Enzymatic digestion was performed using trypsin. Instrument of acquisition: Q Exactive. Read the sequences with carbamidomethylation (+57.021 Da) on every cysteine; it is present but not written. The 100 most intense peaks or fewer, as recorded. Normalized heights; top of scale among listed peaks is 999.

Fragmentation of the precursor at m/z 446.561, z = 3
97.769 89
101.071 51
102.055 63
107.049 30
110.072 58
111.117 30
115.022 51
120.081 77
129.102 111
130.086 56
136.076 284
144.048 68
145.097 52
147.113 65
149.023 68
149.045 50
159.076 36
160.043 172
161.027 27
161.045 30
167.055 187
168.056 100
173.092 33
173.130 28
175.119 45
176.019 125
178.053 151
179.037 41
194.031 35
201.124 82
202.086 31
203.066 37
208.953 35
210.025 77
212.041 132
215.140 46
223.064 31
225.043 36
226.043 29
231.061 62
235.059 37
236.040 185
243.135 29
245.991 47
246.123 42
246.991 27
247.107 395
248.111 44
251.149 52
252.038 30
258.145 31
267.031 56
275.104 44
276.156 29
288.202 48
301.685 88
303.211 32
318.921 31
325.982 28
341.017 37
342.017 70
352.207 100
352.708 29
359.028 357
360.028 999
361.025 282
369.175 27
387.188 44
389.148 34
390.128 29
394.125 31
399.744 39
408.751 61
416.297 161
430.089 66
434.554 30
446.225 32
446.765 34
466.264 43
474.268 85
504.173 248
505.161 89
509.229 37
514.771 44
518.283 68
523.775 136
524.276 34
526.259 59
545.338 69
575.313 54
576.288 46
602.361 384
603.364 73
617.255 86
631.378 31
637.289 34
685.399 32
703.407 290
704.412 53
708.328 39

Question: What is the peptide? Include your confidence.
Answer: QYDDLTGEIRK [0.99]

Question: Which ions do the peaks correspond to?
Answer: 101.071: a1, 102.055: imm. E, 129.102: y1-H2O, 130.086: y1-NH3, 136.076: imm. Y, 147.113: y1, 275.104: b2-NH3, 301.685: y5(2+), 303.211: y2, 352.207: y6(2+), 352.708: y6(2+) isotope, 387.188: internal-DLTG, 389.148: b3-H2O, 390.128: b3-NH3, 394.125: internal-YDD, 399.744: y7-H2O(2+), 408.751: y7(2+), 416.297: y3, 466.264: y8(2+), 504.173: b4-H2O, 505.161: b4-NH3, 514.771: y9-H2O(2+), 523.775: y9(2+), 524.276: y9(2+) isotope, 545.338: y4, 602.361: y5, 603.364: y5 isotope, 617.255: b5-H2O, 685.399: y6-H2O, 703.407: y6, 704.412: y6 isotope

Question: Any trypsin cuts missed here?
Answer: 1 missed, following R10.